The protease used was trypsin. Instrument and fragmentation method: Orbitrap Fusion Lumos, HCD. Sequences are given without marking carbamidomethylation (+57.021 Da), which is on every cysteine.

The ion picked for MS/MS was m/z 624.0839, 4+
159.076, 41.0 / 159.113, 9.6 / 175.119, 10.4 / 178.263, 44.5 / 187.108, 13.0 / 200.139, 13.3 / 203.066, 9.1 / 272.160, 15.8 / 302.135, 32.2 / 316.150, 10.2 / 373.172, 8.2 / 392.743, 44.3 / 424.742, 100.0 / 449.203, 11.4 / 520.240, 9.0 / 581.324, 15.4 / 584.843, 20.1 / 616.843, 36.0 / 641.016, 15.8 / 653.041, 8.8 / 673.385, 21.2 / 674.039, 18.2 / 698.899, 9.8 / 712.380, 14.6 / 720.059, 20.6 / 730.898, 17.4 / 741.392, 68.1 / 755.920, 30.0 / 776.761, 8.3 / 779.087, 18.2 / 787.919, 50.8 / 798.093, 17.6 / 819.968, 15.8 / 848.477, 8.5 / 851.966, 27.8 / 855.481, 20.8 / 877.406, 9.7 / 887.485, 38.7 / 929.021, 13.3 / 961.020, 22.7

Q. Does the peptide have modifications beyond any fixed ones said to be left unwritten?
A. Yes, list oxidation on M21.

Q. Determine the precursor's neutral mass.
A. Evaluating 4 × (m/z − 1.00728) gives 2492.306 Da.

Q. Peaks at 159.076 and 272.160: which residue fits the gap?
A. That is a gap of 113.084, so it matches leucine or isoleucine (L/I) (residue mass 113.084).

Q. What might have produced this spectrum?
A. TGISDVFAKNDLAVVDVRIGM[Oxidation]TR
ID confidence: 0.99

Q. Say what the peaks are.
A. 175.12 y1+ | 848.48 y7+ | 424.74 y7++ | 581.32 y10++ | 616.84 y11++ | 673.39 y12++ | 730.90 y13++ | 787.92 y14++ | 851.97 y15++ | 887.49 y16++ | 961.02 y17++ | 641.02 y17+++ | 674.04 y18+++ | 712.38 y19+++ | 741.39 y20+++ | 779.09 y21+++ | 798.09 y22+++ | 159.08 b2+ | 272.16 b3+ | 392.74 y7-CH4SO++ | 584.84 y11-CH4SO++ | 698.90 y13-CH4SO++ | 755.92 y14-CH4SO++ | 819.97 y15-CH4SO++ | 855.48 y16-CH4SO++ | 929.02 y17-CH4SO++ | 200.14 internal AK | 203.07 internal SD | 302.14 internal SDV | 316.15 internal ISD | 373.17 internal GISD | 449.20 internal SDVF

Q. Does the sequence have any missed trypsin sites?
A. 2 in total, after K9 and R18.

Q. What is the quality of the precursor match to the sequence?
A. We calculate m/z 624.0837, so the error is +0.3 ppm.

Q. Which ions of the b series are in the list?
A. b2 and b3.

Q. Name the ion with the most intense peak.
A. Assignment for m/z 424.742: y7++, i.e. the last 7 residues (VRIGMTR), charge 2+.